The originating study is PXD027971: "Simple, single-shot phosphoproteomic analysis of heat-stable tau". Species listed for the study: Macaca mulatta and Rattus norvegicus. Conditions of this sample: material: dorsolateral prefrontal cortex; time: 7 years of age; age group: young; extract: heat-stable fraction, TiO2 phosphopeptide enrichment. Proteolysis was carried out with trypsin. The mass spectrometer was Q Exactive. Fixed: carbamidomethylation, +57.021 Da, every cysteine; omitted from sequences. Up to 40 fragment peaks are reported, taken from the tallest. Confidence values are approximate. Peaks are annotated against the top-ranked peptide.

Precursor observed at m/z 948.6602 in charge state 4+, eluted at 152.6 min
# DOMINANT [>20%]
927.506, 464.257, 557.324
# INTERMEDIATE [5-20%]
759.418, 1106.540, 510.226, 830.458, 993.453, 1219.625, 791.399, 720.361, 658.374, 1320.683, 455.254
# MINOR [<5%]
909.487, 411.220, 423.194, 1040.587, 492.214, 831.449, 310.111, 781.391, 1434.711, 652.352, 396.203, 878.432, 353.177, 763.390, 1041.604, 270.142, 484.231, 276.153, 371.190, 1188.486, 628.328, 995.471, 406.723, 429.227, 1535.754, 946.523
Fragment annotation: {"y2+": 276.15, "y5+": 557.32, "y6+": 658.37, "y7+": 759.42, "y8+": 830.46, "y9+": 927.51, "y9++": 464.26, "y10+": 1040.59, "b3+": 310.11, "b4+": 423.19, "b5+": 510.23, "b7+": 720.36, "b8+": 791.40, "b8++": 396.20, "b9+": 878.43, "b10+": 993.45, "b11+": 1106.54, "b12+": 1219.63, "b13+": 1320.68, "b14+": 1434.71, "b15+": 1535.75, "y8-H2O++": 406.72, "y9-H2O+": 909.49, "y9-H2O++": 455.25, "b5-H2O+": 492.21, "b23-H3PO4++": 1188.49, "internal-PAT": 270.14, "internal-PATT": 371.19, "internal-PALE": 411.22, "internal-SDIL": 429.23}
Proposed peptide: GHDLSPLASDILTNTS[Phospho]GS[Phospho]MDEGDDYLPATTPALEK
Posterior probability: 0.70
Next best: GHDLSPLASDILTNTS[Phospho]GSMDEGDDY[Phospho]LPATTPALEK (0.10); GHDLSPLASDILTNTSGS[Phospho]MDEGDDY[Phospho]LPATTPALEK (0.10); GHDLSPLASDILTNT[Phospho]S[Phospho]GSMDEGDDYLPATTPALEK (0.05)
Positional isomers that this scan does not fully resolve.
Neutral mass: 3790.612 Da